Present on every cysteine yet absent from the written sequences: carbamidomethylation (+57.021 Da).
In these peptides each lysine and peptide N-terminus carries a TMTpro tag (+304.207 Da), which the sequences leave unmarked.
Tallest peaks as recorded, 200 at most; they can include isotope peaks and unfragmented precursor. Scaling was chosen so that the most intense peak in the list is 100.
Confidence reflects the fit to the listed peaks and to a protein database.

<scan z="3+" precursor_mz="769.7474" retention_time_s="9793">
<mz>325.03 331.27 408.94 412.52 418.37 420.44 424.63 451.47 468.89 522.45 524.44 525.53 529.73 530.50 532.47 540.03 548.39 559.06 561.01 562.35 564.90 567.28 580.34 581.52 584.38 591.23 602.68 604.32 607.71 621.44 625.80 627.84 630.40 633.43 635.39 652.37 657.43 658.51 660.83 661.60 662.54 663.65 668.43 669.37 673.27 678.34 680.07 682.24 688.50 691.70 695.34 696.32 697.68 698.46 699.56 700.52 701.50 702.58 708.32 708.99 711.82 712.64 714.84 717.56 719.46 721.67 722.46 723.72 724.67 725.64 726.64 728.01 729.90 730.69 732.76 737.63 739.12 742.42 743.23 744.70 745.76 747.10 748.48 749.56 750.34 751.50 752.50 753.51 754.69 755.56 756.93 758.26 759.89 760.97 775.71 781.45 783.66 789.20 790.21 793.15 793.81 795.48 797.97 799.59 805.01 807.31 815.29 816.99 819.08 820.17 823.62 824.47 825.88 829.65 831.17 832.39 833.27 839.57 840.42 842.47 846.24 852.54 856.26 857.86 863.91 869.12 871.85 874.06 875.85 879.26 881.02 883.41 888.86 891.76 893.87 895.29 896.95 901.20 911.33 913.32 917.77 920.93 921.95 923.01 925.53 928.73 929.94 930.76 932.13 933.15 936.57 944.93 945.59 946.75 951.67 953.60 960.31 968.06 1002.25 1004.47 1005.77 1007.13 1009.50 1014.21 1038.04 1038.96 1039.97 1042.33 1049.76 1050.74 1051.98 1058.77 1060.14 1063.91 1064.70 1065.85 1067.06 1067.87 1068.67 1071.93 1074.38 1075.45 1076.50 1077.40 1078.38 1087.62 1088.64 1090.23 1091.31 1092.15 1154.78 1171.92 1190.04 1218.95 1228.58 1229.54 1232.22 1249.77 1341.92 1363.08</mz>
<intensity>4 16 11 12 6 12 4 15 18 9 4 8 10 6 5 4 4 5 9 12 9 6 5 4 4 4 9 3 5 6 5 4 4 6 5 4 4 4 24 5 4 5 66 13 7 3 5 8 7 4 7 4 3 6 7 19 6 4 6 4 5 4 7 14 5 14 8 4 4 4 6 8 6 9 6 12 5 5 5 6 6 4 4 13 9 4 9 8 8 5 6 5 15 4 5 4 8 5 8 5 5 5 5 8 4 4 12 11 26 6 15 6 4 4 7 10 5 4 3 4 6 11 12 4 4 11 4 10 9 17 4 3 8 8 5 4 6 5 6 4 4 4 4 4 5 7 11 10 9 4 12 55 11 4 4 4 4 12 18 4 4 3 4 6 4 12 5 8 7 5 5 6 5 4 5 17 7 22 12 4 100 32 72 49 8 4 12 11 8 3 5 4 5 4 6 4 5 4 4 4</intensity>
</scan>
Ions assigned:
  331.27 y2
  408.94 y6^2
  420.44 b1 or y10^3
  529.73 y8^2
  567.28 b2
  682.24 b9^2
  695.34 b3
  696.32 b3 13C
  737.63 b10-18^2
  823.62 b4
  824.47 b4 13C
  936.57 b5
  944.93 y15^2
  945.59 y7
  946.75 y7 13C
  1249.77 b8
Candidate: DFQQLLAELEQEVERR - 90%
Formula: C94[13C]7H164N26[15N]2O33 | Error: +0.5 ppm | Backbone bonds with an ion: 9 of 15 | Protein: 2-oxoglutarate and iron-dependent oxygenase domain-containing protein 2 (OGFOD2, Q6N063) | Protein positions: 56-71 | Order not fixed by the main ion series: L6-E8, Q11-E14

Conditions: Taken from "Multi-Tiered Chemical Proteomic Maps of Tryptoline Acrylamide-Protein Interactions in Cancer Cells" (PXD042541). Taxon: Homo sapiens. The study maps protein targets of stereochemically defined, alkyne-tagged tryptoline acrylamide electrophiles (stereoprobes) in human cancer cells. It combines protein-directed and cysteine-directed activity-based protein profiling of compound-treated cells. Each run appears to combine several compound treatments in one multiplexed sample. Sample details: strain: Ramos; material: cells. The enzyme used for digestion was trypsin. Ions fragmented via CID. Low-resolution MS/MS; allow 0.5 m/z on fragment masses.